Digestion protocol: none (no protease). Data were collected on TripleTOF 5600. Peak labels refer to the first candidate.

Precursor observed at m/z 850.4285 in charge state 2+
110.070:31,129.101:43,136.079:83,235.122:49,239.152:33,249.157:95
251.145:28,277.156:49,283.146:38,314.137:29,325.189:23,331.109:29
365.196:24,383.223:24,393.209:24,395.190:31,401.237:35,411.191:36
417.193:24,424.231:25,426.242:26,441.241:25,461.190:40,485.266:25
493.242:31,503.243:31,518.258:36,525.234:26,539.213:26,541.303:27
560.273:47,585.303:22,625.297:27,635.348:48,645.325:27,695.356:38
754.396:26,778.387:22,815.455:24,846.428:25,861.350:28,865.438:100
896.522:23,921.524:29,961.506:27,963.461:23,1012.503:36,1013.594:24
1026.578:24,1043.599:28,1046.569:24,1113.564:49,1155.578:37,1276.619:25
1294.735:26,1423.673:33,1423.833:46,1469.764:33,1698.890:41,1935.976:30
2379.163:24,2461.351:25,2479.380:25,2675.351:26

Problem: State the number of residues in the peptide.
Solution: It contains 14 residues.

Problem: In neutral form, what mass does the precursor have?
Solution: The value is 1698.842 Da, the product of (m/z − 1.00728) and 2.

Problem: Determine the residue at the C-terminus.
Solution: Aspartate, i.e. D.

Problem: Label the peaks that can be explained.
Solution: 441.241 y4, 778.387 y7 +TVH, 865.438 y8 +S, 1012.503 y9 +F, 1113.564 y10 +T, 1276.619 y11 +Y, 1423.673 y12 +F, 277.156 b2 +YI, 424.231 b3 +F, 1469.764 b12, 560.273 y5-H2O, 136.079 a1, 249.157 a2, 110.070 immonium H

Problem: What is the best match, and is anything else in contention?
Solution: YIFYTFSTVHPIPD (confidence 99%)

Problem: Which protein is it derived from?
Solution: CD44 antigen (CD44, P16070), residues 193 to 206.

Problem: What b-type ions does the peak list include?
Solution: b2, b3 and b12.

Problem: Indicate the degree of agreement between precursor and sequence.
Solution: Theory gives m/z 850.4220; the error is then +7.7 ppm.

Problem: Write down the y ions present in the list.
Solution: y4, y7, y8, y9, y10, y11 and y12.